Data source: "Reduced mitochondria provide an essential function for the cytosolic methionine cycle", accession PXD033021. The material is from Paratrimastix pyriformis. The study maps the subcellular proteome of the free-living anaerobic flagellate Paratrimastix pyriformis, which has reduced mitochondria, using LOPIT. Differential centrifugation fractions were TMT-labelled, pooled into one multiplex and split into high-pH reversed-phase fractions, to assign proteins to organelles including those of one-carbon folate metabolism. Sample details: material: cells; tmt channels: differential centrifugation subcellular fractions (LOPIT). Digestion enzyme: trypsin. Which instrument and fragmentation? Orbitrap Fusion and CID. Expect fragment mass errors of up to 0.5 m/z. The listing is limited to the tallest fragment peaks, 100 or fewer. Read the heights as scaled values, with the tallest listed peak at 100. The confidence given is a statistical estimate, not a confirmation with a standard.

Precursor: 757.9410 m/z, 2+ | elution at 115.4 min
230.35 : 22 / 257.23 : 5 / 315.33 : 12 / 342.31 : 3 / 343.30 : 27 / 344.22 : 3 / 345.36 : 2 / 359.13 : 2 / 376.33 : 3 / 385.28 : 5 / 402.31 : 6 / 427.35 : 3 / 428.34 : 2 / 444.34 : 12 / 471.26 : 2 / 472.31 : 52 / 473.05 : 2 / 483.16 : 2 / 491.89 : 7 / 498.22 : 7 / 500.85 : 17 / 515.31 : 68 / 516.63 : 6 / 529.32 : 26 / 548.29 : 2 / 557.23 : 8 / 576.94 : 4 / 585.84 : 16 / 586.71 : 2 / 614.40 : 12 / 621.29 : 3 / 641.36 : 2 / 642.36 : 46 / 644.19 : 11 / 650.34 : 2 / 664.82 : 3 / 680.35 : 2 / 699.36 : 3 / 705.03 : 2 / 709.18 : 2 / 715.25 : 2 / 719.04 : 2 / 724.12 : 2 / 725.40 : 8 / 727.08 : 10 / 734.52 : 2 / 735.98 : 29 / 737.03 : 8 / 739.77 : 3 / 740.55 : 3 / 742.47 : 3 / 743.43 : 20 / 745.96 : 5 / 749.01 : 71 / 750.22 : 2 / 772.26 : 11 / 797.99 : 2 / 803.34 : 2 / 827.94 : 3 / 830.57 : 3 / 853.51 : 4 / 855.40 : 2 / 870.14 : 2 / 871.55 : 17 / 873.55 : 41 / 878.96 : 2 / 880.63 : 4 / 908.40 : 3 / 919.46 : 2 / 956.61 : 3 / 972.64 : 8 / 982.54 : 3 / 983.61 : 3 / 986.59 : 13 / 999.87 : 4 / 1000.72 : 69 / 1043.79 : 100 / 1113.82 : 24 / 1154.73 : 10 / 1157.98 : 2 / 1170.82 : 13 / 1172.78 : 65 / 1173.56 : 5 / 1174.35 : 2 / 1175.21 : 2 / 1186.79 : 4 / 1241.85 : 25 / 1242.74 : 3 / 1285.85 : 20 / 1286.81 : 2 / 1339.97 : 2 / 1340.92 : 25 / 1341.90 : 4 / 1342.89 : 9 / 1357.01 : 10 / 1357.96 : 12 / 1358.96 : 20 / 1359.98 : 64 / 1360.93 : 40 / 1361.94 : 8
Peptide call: [TMT6plex]-LEGLTQELGAVR
Assignment confidence: 0.99
Close rivals: n/a
Formula: C63[13C]4H116N17[15N]O21
Intensity explained: 65%
Bond coverage: 11 of 11
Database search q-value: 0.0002
Source protein: Pre-mRNA-splicing factor cef-1 (PAPYR_7033, A0ABQ8UDV5)
Organism: Paratrimastix pyriformis
Matched peaks:
257.23 y2-NH3+
315.33 a1+
343.30 b1+
385.28 y4-NH3+
402.31 y4+
444.34 a2+
472.31 b2+
515.31 y5+
529.32 b3+
614.40 a4+
642.36 b4+
644.19 y6+
725.40 b5-H2O+
743.43 b5+
749.01 precursor-H2O++
772.26 y7+
853.51 b6-H2O+
871.55 b6+
873.55 y8+
972.64 a7+
982.54 b7-H2O+
986.59 y9+
1000.72 b7+
1043.79 y10+
1113.82 b8+
1154.73 y11-H2O+
1170.82 b9+
1172.78 y11+
1241.85 b10+
1242.74 b10+ M+1
1340.92 b11+
1341.90 b11+ M+1